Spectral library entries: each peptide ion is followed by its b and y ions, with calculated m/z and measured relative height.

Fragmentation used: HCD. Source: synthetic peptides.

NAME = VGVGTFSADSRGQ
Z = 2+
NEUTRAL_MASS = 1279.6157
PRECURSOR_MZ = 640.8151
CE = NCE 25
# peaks
    picco 147.076: 40 [y1]
    picco 157.097: 150 [b2]
    picco 204.098: 60 [y2]
    picco 256.166: 180 [b3]
    picco 313.187: 110 [b4]
    picco 360.199: 60 [y3]
    picco 414.235: 120 [b5]
    picco 434.201: 40 [y8++]
    picco 447.231: 270 [y4]
    picco 513.236: 100 [y10++]
    picco 561.303: 90 [b6]
    picco 562.258: 260 [y5]
    picco 562.770: 300 [y11++]
    picco 591.281: 160 [y12++]
    picco 633.295: 390 [y6]
    picco 720.327: 1000 [y7]
    picco 834.399: 60 [b9]
    picco 867.396: 740 [y8]
    picco 968.443: 240 [y9]
    picco 1025.465: 680 [y10]
    picco 1181.555: 70 [y12]

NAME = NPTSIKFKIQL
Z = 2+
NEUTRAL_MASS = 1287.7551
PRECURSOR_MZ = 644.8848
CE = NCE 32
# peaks
    picco 132.102: 110 [y1]
    picco 212.103: 530 [b2]
    picco 260.160: 430 [y2]
    picco 313.151: 170 [b3]
    picco 373.245: 120 [y3]
    picco 388.755: 30 [y6++]
    picco 400.183: 130 [b4]
    picco 445.297: 20 [y7++]
    picco 488.813: 130 [y8++]
    picco 501.340: 220 [y4]
    picco 515.308: 110 [b9++]
    picco 539.337: 300 [y9++]
    picco 579.338: 330 [b10++]
    picco 587.863: 1000 [y10++]
    picco 641.362: 60 [b6]
    picco 648.408: 390 [y5]
    picco 776.503: 580 [y6]
    picco 788.430: 180 [b7]
    picco 889.587: 230 [y7]
    picco 916.525: 170 [b8]
    picco 976.619: 490 [y8]
    picco 1029.609: 320 [b9]
    picco 1077.667: 280 [y9]
    picco 1174.719: 30 [y10]

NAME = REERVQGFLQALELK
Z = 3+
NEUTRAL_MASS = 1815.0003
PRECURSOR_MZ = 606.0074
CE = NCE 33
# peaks
    picco 147.113: 164 [y1]
    picco 260.197: 219 [y2]
    picco 286.151: 27 [b2]
    picco 389.239: 27 [y3]
    picco 501.759: 27 [b8++]
    picco 558.301: 68 [b9++]
    picco 573.361: 14 [y5]
    picco 622.331: 205 [b10++]
    picco 657.849: 411 [b11++]
    picco 701.419: 27 [y6]
    picco 714.391: 274 [b12++]
    picco 765.936: 41 [y13++]
    picco 778.913: 1000 [b13++]
    picco 835.455: 123 [b14++]

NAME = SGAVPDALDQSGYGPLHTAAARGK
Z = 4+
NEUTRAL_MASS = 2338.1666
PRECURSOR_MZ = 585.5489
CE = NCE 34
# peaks
    picco 145.061: 290 [b2]
    picco 147.113: 60 [y1]
    picco 204.134: 50 [y2]
    picco 216.098: 1000 [b3]
    picco 287.177: 300 [y6++]
    picco 315.166: 250 [b4]
    picco 360.235: 20 [y3]
    picco 406.230: 170 [y8++]
    picco 431.272: 40 [y4]
    picco 462.772: 20 [y9++]
    picco 502.310: 120 [y5]
    picco 511.299: 140 [y10++]
    picco 527.246: 30 [b6]
    picco 539.809: 480 [y11++]
    picco 573.347: 210 [y6]
    picco 598.283: 180 [b7]
    picco 621.341: 190 [y12++]
    picco 643.326: 10 [y19+++]
    picco 649.852: 450 [y13++]
    picco 674.394: 410 [y7]
    picco 675.676: 180 [y20+++]
    picco 693.368: 570 [y14++]
    picco 711.367: 60 [b8]
    picco 732.378: 10 [y22+++]
    picco 751.385: 10 [y23+++]
    picco 757.397: 110 [y15++]
    picco 811.453: 260 [y8]
    picco 814.911: 230 [y16++]
    picco 826.394: 30 [b9]
    picco 871.453: 60 [y17++]
    picco 906.971: 80 [y18++]
    picco 924.537: 40 [y9]
    picco 964.485: 70 [y19++]
    picco 1021.590: 60 [y10]
    picco 1078.612: 90 [y11]
    picco 1298.696: 20 [y13]

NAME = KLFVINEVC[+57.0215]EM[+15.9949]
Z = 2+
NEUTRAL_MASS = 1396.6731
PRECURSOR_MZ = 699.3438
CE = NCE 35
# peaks
    picco 166.053: 1000 [y1]
    picco 242.186: 70 [b2]
    picco 295.096: 280 [y2]
    picco 389.255: 120 [b3]
    picco 422.750: 20 [b7++]
    picco 455.126: 510 [y3]
    picco 488.323: 210 [b4]
    picco 554.195: 60 [y4]
    picco 601.407: 160 [b5]
    picco 715.450: 40 [b6]
    picco 797.280: 10 [y6]
    picco 844.493: 140 [b7]
    picco 943.561: 110 [b8]
    picco 1103.592: 40 [b9]
    picco 1232.634: 10 [b10]

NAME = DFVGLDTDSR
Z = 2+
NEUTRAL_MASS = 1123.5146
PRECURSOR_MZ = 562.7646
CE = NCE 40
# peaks
    picco 175.119: 170 [y1]
    picco 262.151: 980 [y2]
    picco 263.103: 580 [b2]
    picco 362.171: 20 [b3]
    picco 377.178: 40 [y3]
    picco 419.193: 30 [b4]
    picco 478.226: 380 [y4]
    picco 593.253: 270 [y5]
    picco 706.337: 130 [y6]
    picco 763.358: 1000 [y7]
    picco 862.427: 280 [y8]

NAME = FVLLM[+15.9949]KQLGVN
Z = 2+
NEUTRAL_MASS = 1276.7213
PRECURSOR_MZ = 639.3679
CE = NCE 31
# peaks
    picco 133.061: 680 [y1]
    picco 232.129: 130 [y2]
    picco 247.144: 1000 [b2]
    picco 289.151: 70 [y3]
    picco 360.228: 380 [b3]
    picco 402.235: 60 [y4]
    picco 403.215: 20 [y7++]
    picco 438.754: 20 [b7++]
    picco 459.758: 90 [y8++]
    picco 473.312: 60 [b4]
    picco 516.299: 130 [y9++]
    picco 523.807: 40 [b9++]
    picco 530.293: 40 [y5]
    picco 565.834: 20 [y10++]
    picco 573.341: 30 [b10++]
    picco 620.348: 50 [b5]
    picco 658.388: 180 [y6]
    picco 748.443: 20 [b6]
    picco 805.424: 270 [y7]
    picco 876.501: 60 [b7]
    picco 918.508: 210 [y8]
    picco 989.585: 60 [b8]
    picco 1031.592: 220 [y9]
    picco 1046.607: 110 [b9]
    picco 1145.675: 40 [b10]

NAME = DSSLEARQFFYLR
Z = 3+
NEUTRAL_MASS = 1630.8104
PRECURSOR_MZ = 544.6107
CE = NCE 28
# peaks
    picco 175.119: 30 [y1]
    picco 203.066: 120 [b2]
    picco 288.203: 20 [y2]
    picco 290.098: 30 [b3]
    picco 451.266: 70 [y3]
    picco 515.285: 40 [y7++]
    picco 550.804: 350 [y8++]
    picco 598.335: 90 [y4]
    picco 615.325: 760 [y9++]
    picco 671.867: 480 [y10++]
    picco 715.383: 1000 [y11++]
    picco 745.403: 40 [y5]
    picco 758.899: 50 [y12++]
    picco 873.462: 20 [y6]
    picco 887.422: 10 [b8]

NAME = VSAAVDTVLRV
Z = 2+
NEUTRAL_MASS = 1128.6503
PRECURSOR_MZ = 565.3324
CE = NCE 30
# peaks
    picco 118.086: 60 [y1]
    picco 187.108: 260 [b2]
    picco 258.145: 190 [b3]
    picco 274.187: 90 [y2]
    picco 329.182: 400 [b4]
    picco 387.271: 120 [y3]
    picco 401.245: 30 [y7++]
    picco 428.250: 60 [b5]
    picco 472.282: 20 [y9++]
    picco 486.340: 70 [y4]
    picco 506.793: 30 [b10++]
    picco 587.388: 330 [y5]
    picco 702.414: 1000 [y6]
    picco 801.483: 750 [y7]
    picco 872.520: 530 [y8]
    picco 943.557: 550 [y9]
    picco 1012.579: 50 [b10]
    picco 1030.589: 310 [y10]

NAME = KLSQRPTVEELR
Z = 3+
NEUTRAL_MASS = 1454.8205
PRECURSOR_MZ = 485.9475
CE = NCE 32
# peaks
    picco 175.119: 90 [y1]
    picco 242.186: 20 [b2]
    picco 288.203: 210 [y2]
    picco 417.246: 30 [y3]
    picco 422.232: 10 [y7++]
    picco 500.283: 20 [y8++]
    picco 520.298: 10 [b9++]
    picco 546.288: 30 [y4]
    picco 564.312: 50 [y9++]
    picco 584.820: 30 [b10++]
    picco 607.828: 960 [y10++]
    picco 645.357: 20 [y5]
    picco 664.370: 1000 [y11++]
    picco 843.457: 80 [y7]